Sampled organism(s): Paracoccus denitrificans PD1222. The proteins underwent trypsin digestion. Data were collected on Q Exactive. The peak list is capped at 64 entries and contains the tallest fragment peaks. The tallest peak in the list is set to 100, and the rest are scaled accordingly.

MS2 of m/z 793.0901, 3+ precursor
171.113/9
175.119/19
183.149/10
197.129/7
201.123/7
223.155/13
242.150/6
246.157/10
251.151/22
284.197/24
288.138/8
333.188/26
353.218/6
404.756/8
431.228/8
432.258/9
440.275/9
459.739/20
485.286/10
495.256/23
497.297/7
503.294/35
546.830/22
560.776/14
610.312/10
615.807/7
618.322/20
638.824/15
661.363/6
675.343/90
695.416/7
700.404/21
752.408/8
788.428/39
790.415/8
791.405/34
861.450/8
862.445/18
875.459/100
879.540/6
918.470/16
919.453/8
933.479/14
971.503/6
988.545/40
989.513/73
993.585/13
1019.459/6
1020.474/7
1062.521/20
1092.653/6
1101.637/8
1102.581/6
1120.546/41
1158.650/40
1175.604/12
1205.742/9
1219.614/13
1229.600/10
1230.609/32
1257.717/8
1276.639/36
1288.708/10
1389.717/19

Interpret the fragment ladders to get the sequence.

The precursor's neutral mass is 2376.248 Da, given m/z 793.0901 and charge 3+.

y series, read from the C-terminus, beginning at water plus a proton (19.018):
y1 175.119: +156.101 = R
y2 246.157: +71.038 = A
y3 333.188: +87.031 = S
y4 432.258: +99.070 = V
y5 503.294: +71.036 = A
y6 618.322: +115.028 = D
y7 675.343: +57.021 = G
y8 788.428: +113.085 = L/I
y9 875.459: +87.031 = S
y10 988.545: +113.086 = L/I
y11 1101.637: +113.092 = L/I
y12 1158.650: +57.013 = G
y13 1257.717: +99.067 = V
Last y -> MH+ (whole peptide): 1119.54 = unidentified residues

Starting from a proton (1.007), the b series reads from the N-terminus:
b2 251.151: +250.144 = a gap that fits H + L/I (order open)
b(n) 661.363: +410.212 = unidentified residues
b(n) 790.415: +129.052 = E
b(n) 861.450: +71.035 = A
b(n) 918.470: +57.020 = G
b(n) 989.513: +71.043 = A
b(n) 1120.546: +131.033 = M
b(n) 1219.614: +99.068 = V
b(n) 1276.639: +57.025 = G
b(n) 1389.717: +113.078 = L/I

From these steps alone: (250.144 Da)(410.212 Da)EAGAMVGLLSLGDAVSAR. L stands for leucine or isoleucine, which have the same mass.

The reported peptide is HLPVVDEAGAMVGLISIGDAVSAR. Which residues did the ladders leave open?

HL accounts for the 250.144 gap (calc. 250.143).
PVVD accounts for the 410.212 gap (calc. 410.217).
The whole peptide comes to 2376.247 Da, against 2376.248 measured.

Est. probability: 0.99
Marked peaks:
ion	m/z
GL internal	171.113
y1	175.119
PV internal	197.129
IS internal	201.123
a2	223.155
y2	246.157
b2	251.151
GLI internal	284.197
MVG internal	288.138
y3	333.188
b8^2	431.228
y4	432.258
b9^2	459.739
y5-18	485.286
b10^2	495.256
y5	503.294
b11^2	560.776
b12^2	610.312
y6	618.322
b13^2	638.824
b6	661.363
y7	675.343
y8	788.428
b7	790.415
b8	861.450
y9	875.459
b9	918.470
b10-18	971.503
y10	988.545
b10	989.513
y11	1101.637
b11	1120.546
y12	1158.650
b12	1219.614
y13	1257.717
b13	1276.639
b14	1389.717